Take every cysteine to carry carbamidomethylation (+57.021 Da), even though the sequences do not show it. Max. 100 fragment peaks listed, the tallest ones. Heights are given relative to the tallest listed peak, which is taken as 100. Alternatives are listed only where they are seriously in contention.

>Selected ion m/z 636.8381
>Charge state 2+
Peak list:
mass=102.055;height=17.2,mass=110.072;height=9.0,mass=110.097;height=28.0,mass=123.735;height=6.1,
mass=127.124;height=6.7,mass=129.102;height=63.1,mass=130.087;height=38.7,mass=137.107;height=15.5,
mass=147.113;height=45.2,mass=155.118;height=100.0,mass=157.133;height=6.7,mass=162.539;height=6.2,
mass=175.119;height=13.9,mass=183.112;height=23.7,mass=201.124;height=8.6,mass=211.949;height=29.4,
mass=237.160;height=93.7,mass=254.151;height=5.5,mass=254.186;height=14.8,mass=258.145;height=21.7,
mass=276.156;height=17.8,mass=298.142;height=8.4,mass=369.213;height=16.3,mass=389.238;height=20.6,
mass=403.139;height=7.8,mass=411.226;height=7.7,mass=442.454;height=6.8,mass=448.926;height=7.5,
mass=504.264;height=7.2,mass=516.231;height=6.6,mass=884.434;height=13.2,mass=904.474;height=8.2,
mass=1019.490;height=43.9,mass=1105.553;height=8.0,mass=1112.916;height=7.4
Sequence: [+26.0157]-VKDLTDADLEK [85%]
Mods: an acetaldehyde adduct on the N-terminus
Calculated mass: 1271.6609 Da
Precursor error: +0.6 ppm
Matched intensity: 56%
Protein: Small ribosomal subunit protein uS13 (rpsM, Q0K642)
Species: Cupriavidus necator
Measured neutral mass: 1271.662 Da
Peak labels: 102.055 (immonium E) | 129.102 (y1-H2O) | 130.087 (y1-NH3) | 147.113 (y1) | 237.160 (b2-NH3) | 254.186 (b2) | 258.145 (y2-H2O) | 276.156 (y2) | 369.213 (b3) | 389.238 (y3) | 504.264 (y4) | 884.434 (b8) | 1019.490 (y9)

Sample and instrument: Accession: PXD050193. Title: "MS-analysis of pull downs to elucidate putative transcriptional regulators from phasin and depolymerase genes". The sample was obtained from Cupriavidus necator H16. Experimental condition: strain: Re2058/pCB113 (derived from H16); material: promoter pull-down eluate from crude protein extract; medium: mineral salts medium with canola oil and urea; treatment: promoter DNA pull-down. The digest was prepared with trypsin. The data come from Q Exactive HF. The software merged each recognised isotope cluster into one peak at charge 1.